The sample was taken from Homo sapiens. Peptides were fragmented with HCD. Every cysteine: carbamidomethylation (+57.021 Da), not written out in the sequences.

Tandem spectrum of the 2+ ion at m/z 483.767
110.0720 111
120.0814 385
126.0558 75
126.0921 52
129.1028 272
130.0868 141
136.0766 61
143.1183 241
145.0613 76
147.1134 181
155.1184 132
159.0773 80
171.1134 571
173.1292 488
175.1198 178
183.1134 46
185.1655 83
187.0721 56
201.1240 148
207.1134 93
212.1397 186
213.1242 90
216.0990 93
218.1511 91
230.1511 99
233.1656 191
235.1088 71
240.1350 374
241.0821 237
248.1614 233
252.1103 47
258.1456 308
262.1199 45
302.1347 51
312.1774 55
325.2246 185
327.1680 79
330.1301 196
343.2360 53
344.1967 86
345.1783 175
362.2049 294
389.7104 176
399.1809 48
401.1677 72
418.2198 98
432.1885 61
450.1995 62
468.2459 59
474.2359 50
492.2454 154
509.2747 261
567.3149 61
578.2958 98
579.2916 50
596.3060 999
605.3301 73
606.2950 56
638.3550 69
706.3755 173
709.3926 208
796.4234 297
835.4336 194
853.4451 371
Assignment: LGSLSFNTK (99%)
Mods: none; Intensity explained: 71%; Protein match: Dynein axonemal assembly factor 8 (DNAAF8, Q8IYS4); Protein positions: 151-159; Organism: Homo sapiens; Measured neutral mass: 965.519 Da
Fragment ions: imm F at 120.0814, y(1)-H2O at 129.1028, y(1)-NH3 at 130.0868, a(2) at 143.1183, GS internal at 145.0613, y(1) at 147.1134, b(2) at 171.1134, SL-CO internal at 173.1292, SL-H2O internal at 183.1134, SL internal at 201.1240, SF-CO internal at 207.1134, NT internal at 216.0990, a(3) at 230.1511, SF internal at 235.1088, b(3)-H2O at 240.1350, y(2) at 248.1614, b(3) at 258.1456, FN internal at 262.1199, y(3)-H2O at 344.1967, y(3)-NH3 at 345.1783, y(3) at 362.2049, y(7)-H2O^2 at 389.7104, y(8)-H2O^2 at 418.2198, SFNT internal at 450.1995, y(4)-NH3 at 492.2454, y(4) at 509.2747, y(5)-H2O at 578.2958, y(5) at 596.3060, b(6) at 605.3301, y(6) at 709.3926, y(7) at 796.4234, y(8)-H2O at 835.4336, y(8) at 853.4451